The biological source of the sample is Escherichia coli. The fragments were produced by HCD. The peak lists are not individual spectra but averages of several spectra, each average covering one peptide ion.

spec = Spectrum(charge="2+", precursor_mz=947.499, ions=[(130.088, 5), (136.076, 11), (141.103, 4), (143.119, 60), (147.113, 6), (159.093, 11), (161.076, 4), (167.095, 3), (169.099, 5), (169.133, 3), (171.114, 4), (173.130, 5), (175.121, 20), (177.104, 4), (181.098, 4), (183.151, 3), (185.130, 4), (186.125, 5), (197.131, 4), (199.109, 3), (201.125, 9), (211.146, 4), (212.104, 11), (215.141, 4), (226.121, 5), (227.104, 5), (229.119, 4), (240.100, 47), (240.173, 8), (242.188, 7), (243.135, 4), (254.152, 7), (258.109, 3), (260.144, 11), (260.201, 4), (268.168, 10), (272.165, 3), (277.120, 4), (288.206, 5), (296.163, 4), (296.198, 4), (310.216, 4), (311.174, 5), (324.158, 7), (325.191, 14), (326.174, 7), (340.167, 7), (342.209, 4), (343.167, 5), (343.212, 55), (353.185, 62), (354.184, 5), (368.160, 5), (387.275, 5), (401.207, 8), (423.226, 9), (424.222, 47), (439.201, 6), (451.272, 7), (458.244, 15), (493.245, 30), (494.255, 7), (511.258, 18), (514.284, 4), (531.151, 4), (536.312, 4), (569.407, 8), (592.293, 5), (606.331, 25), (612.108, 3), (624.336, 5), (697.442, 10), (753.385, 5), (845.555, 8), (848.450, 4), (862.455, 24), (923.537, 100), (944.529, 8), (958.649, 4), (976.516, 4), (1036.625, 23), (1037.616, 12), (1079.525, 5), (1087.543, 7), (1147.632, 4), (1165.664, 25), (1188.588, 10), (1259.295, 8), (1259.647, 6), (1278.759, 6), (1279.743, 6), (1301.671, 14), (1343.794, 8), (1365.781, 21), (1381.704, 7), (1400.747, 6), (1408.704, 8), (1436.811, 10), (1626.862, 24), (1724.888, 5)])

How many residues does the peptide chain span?
17 amino acid residues.

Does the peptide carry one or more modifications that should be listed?
Yes, list carbamidomethylation on the N-terminus.

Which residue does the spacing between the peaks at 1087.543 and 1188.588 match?
That is a gap of 101.045, so it matches threonine (T) (residue mass 101.048).

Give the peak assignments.
y1 at 175.121, y3 at 343.212, y4 at 458.244, y10 at 1087.543, y11 at 1188.588, y12 at 1301.671, y13 at 1400.747, y15 at 1626.862, y16++ at 862.455, b1 at 171.114, b2 at 268.168, b4 at 494.255, a1 at 143.119, a2 at 240.173, internal PPE at 324.158, internal PEV at 326.174, internal EVL at 342.209, internal PPEV at 423.226, internal PPEVL at 536.312

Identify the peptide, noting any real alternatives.
(+57.02)-IPPEVLTSLNSIDDPAR
Probability: 99%

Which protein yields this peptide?
Lon protease (lon, P0A9M0), residues 148 to 164.

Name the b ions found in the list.
b1, b2 and b4.

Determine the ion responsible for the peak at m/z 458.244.
m/z 458.244 is assigned as y4, that is, the last 4 residues (DPAR), charge 1+.

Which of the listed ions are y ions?
y1, y3, y4, y10, y11, y12, y13, y15 and y16.